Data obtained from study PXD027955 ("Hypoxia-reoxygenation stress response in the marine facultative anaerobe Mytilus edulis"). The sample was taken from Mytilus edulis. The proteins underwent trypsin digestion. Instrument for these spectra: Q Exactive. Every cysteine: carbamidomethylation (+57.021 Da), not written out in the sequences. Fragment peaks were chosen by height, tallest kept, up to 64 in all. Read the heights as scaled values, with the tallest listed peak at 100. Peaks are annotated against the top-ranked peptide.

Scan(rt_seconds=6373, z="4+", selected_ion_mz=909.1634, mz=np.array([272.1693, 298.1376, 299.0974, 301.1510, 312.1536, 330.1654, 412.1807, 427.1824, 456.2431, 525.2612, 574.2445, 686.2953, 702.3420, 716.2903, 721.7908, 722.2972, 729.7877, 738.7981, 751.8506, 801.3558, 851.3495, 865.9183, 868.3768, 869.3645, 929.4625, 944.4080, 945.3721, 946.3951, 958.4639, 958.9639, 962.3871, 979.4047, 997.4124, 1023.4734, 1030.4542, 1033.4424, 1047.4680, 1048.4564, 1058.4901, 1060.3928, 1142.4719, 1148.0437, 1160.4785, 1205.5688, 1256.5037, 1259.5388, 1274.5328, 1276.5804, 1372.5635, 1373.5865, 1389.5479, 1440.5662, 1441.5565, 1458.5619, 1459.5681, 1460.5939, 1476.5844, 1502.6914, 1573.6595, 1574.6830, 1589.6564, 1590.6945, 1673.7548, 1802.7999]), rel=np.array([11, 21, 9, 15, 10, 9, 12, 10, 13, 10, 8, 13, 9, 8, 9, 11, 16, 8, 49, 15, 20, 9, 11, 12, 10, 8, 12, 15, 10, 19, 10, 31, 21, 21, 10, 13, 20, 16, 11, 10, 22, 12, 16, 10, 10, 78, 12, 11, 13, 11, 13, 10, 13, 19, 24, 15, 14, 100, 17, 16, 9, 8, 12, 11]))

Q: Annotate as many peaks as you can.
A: 456.2431 [y(4)], 801.3558 [y(7) +DET], 929.4625 [y(8) +K], 1058.4901 [y(9) +E], 1205.5688 [y(10) +F], 1276.5804 [y(11) +A], 1502.6914 [y(13) +PE], 751.8506 [y(13)^2+], 958.4639 [y(17)^2+], 330.1654 [b(3) +ESL], 869.3645 [b(8)], 997.4124 [b(9) +Q], 1160.4785 [b(10) +Y], 1274.5328 [b(11) +N], 1389.5479 [b(12) +D], 1476.5844 [b(13) +S], 738.7981 [b(13)^2+], 1589.6564 [b(14) +L], 312.1536 [b(3)-H2O], 427.1824 [b(4)-H2O], 722.2972 [b(7)-H2O], 851.3495 [b(8)-H2O], 979.4047 [b(9)-H2O], 1142.4719 [b(10)-H2O], 1256.5037 [b(11)-H2O], 1458.5619 [b(13)-H2O], 1459.5681 [b(13)-NH3], 729.7877 [b(13)-H2O^2+], 944.4080 [b(17)-NH3^2+], 298.1376 [int PEA], 301.1510 [int VSN], 574.2445 [int PEAFE], 702.3420 [int PEAFEK], 958.9639 [y(17)^2+ 13C]

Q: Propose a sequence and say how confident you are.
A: ESLDGTHEQYNDSLEVSNIPEAFEKDETPDPK 99%